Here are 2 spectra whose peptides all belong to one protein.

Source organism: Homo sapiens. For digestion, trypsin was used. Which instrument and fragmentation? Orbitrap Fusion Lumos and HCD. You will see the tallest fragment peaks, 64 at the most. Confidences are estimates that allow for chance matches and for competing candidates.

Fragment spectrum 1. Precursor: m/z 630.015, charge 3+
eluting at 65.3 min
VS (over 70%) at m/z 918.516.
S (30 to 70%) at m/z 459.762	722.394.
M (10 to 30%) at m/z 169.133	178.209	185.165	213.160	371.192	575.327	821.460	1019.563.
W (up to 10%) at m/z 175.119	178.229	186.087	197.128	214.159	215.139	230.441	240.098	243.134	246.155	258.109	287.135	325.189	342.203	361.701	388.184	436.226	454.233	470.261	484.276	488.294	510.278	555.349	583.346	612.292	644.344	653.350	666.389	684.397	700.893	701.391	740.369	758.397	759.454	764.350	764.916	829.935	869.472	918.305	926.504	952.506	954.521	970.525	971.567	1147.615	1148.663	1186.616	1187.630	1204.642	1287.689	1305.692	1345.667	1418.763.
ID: VLEQLTGQTPVFSK(gg)AR (prob. 99%)
Marked peaks:
169.13,int(PV-CO)
175.12,y1+
185.17,a2+
186.09,int(GQ)
197.13,int(PV)
213.16,b2+
215.14,int(LT)
240.10,int(EQ-H2O)
243.13,int(LE)
246.16,y2+
258.11,int(EQ)
287.14,int(TGQ)
342.20,b3+
361.70,y5++
371.19,int(LEQ)
388.18,int(TGQT)
459.76,y7++
470.26,b4+
484.28,int(LEQL)
488.29,y3+
555.35,a5+
575.33,y4+
583.35,b5+
644.34,y11-H2O++
653.35,y11++
666.39,b6-H2O+
684.40,b6+
722.39,y5+
764.92,y13-H2O++
821.46,y6+
829.94,y14-NH3++
869.47,b8+
918.52,y7+
952.51,b9-H2O+
970.53,b9+
1019.56,y8+
1147.62,y9+
1204.64,y10+
1287.69,y11-H2O+
1305.69,y11+
1418.76,y12+

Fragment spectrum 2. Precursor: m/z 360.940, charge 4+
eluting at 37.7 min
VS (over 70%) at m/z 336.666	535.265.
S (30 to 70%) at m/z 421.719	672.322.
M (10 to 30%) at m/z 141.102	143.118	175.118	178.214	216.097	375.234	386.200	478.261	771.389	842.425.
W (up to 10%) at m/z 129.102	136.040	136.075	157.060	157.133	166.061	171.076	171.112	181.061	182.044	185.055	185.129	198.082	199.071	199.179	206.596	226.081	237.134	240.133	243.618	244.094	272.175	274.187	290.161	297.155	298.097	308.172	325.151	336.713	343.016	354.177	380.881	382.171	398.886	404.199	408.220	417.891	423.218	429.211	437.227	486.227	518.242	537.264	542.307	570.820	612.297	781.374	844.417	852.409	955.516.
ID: NEK(gg)IAVHC(cam)TVR (prob. 99%)
Marked peaks:
143.12,int(AV-CO)
157.13,int(IA-CO)
171.11,int(AV)
175.12,y1+
185.13,int(IA)
216.10,a2+
226.08,b2-H2O+
237.13,int(VH)
243.62,b3++
244.09,b2+
274.19,y2+
298.10,int(HC(cam))
308.17,int(AVH)
336.67,y5++
375.23,y3+
386.20,y6++
421.72,y7++
478.26,y8++
486.23,b3+
518.24,y4-NH3+
535.27,y4+
672.32,y5+
771.39,y6+
842.43,y7+
955.52,y8+

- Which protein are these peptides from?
  Large ribosomal subunit protein uL5 (RPL11, P62913).

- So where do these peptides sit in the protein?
  VLEQLTGQTPVFSKAR (39-54), NEKIAVHCTVR (65-75).

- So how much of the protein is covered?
  The protein has 178 residues and they cover 27 of them (15%).